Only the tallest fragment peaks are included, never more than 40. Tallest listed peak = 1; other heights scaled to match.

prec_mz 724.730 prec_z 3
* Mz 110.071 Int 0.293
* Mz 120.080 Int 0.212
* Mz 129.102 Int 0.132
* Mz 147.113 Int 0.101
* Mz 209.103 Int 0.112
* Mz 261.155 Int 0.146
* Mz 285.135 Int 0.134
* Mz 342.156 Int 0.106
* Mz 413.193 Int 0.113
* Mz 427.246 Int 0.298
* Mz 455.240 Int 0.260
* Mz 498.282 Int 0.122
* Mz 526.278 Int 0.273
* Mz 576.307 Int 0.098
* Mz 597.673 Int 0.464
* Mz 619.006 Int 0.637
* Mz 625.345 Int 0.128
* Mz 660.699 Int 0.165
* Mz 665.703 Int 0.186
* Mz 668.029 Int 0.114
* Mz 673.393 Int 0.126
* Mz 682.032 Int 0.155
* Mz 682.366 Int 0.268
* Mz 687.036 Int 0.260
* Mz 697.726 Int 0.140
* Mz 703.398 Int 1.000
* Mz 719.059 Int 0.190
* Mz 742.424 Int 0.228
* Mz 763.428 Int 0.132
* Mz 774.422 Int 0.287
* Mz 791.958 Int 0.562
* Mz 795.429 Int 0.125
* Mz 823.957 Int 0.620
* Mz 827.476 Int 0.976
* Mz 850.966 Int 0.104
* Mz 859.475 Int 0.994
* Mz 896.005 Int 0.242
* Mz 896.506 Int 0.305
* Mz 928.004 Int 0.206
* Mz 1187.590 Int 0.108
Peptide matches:
1) IGFHAVSDRPGYIIM(ox)RPVK (fairly high)
Elemental formula: C99H158N28O25S | Explained intensity: 80% | Cleavages seen: 8 of 18 | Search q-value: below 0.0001 | Measured neutral mass: 2171.168 Da
Ions assigned:
* Mz 110.071 Int 0.293 [Imm-H]
* Mz 120.080 Int 0.212 [Imm-F]
* Mz 129.102 Int 0.132 [y1-H2O]
* Mz 147.113 Int 0.101 [y1]
* Mz 209.103 Int 0.112 [unassigned]
* Mz 261.155 Int 0.146 [unassigned]
* Mz 285.135 Int 0.134 [unassigned]
* Mz 342.156 Int 0.106 [internal GFH]
* Mz 413.193 Int 0.113 [internal GFHA]
* Mz 427.246 Int 0.298 [a4]
* Mz 455.240 Int 0.260 [b4]
* Mz 498.282 Int 0.122 [a5]
* Mz 526.278 Int 0.273 [b5]
* Mz 576.307 Int 0.098 [unassigned]
* Mz 597.673 Int 0.464 [unassigned]
* Mz 619.006 Int 0.637 [y16^3]
* Mz 625.345 Int 0.128 [b6]
* Mz 660.699 Int 0.165 [unassigned]
* Mz 665.703 Int 0.186 [unassigned]
* Mz 668.029 Int 0.114 [y17^3]
* Mz 673.393 Int 0.126 [y11^2]
* Mz 682.032 Int 0.155 [unassigned]
* Mz 682.366 Int 0.268 [unassigned]
* Mz 687.036 Int 0.260 [y18^3]
* Mz 697.726 Int 0.140 [unassigned]
* Mz 703.398 Int 1.000 [p-CH4SO^3]
* Mz 719.059 Int 0.190 [p-NH3^3]
* Mz 742.424 Int 0.228 [y6-NH3]
* Mz 763.428 Int 0.132 [unassigned]
* Mz 774.422 Int 0.287 [y13^2]
* Mz 791.958 Int 0.562 [y14-CH4SO^2]
* Mz 795.429 Int 0.125 [unassigned]
* Mz 823.957 Int 0.620 [y14^2]
* Mz 827.476 Int 0.976 [y15-CH4SO^2]
* Mz 850.966 Int 0.104 [y15-NH3^2]
* Mz 859.475 Int 0.994 [y15^2]
* Mz 896.005 Int 0.242 [y16-CH4SO^2]
* Mz 896.506 Int 0.305 [y16-CH4SO^2 iso1]
* Mz 928.004 Int 0.206 [y16^2]
* Mz 1187.590 Int 0.108 [unassigned]

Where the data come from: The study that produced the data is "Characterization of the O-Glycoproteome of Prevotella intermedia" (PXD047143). Organism(s): Prevotella intermedia ATCC 25611 = DSM 20706. Recorded for this sample: strain: ATCC 25611. The digesting enzyme was trypsin. The peptides were measured on Orbitrap Fusion Lumos.